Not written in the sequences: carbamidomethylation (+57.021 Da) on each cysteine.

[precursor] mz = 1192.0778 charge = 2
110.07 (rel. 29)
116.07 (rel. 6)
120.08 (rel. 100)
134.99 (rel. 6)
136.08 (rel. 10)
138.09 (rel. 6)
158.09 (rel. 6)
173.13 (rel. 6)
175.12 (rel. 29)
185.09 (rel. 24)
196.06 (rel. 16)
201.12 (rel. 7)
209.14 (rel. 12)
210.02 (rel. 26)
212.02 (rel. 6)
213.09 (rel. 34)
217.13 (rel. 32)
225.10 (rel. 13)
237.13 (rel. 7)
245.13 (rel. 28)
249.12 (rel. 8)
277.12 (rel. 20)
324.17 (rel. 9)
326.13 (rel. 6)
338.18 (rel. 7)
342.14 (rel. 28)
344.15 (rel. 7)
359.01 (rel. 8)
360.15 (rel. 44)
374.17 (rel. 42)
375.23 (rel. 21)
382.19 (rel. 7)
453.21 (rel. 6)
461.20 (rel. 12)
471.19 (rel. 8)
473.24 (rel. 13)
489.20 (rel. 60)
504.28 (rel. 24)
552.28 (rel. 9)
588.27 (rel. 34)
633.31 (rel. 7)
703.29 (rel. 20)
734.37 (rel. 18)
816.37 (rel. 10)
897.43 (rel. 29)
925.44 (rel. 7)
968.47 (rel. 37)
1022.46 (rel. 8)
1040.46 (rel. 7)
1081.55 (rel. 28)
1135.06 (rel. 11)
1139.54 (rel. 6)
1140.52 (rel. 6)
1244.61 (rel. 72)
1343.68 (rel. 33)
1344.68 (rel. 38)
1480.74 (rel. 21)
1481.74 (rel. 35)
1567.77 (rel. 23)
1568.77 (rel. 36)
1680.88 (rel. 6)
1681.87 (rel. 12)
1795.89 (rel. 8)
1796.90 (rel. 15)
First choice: DPFEVDLSHVYLAYTEESLR - confident
Modifications: none
Molecular formula: C108H159N25O36
Calculated monoisotopic mass: 2382.1380 Da
Bond coverage: 16 of 19
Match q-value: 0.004
From protein: Kinesin-like protein KIF3A (Kif3a, P28741)
Position in protein: 644-663
Neutral mass: 2382.141 Da
Fragment ions:
- y1 +R, 175.12
- y3 +SL, 375.23
- y4 +E, 504.28
- y6 +TE, 734.37
- y7 +Y, 897.43
- y8 +A, 968.47
- y9 +L, 1081.55
- y10 +Y, 1244.61
- y11 +V, 1343.68
- y12 +H, 1480.74
- y13 +S, 1567.77
- y15 +DL, 1795.89
- b2 +DP, 213.09
- b3 +F, 360.15
- b4 +E, 489.20
- b5 +V, 588.27
- b6 +D, 703.29
- b7 +L, 816.37
- b9 +SH, 1040.46
- b10 +V, 1139.54
- y1-NH3, 158.09
- b3-H2O, 342.14
- b4-H2O, 471.19
- b9-H2O, 1022.46
- a2, 185.09
- a4, 461.20
- internal-LS-CO, 173.13
- internal-LS, 201.12
- internal-HV-CO, 209.14
- internal-PF-CO, 217.13
- internal-SH, 225.10
- internal-HV, 237.13
- internal-PF, 245.13
- internal-FE-CO, 249.12
- internal-FE, 277.12
- internal-SHV, 324.17
- internal-EVD-H2O, 326.13
- internal-LSH, 338.18
- internal-EVD, 344.15
- internal-PFE, 374.17
- internal-DLSH, 453.21
- internal-PFEV, 473.24
- H immonium, 110.07
- F immonium, 120.08
- Y immonium, 136.08
- y11 M+1, 1344.68
- y12 M+1, 1481.74
- y13 M+1, 1568.77
- y15 M+1, 1796.90

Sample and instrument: Species: Mus musculus. Sample conditions: material: purified KIF3A/KIF3B/KAP3 protein complex; treatment: cross-linked with DSSO. Enzyme: trypsin. The fragmentation method was HCD, and the measurements were made on Q Exactive.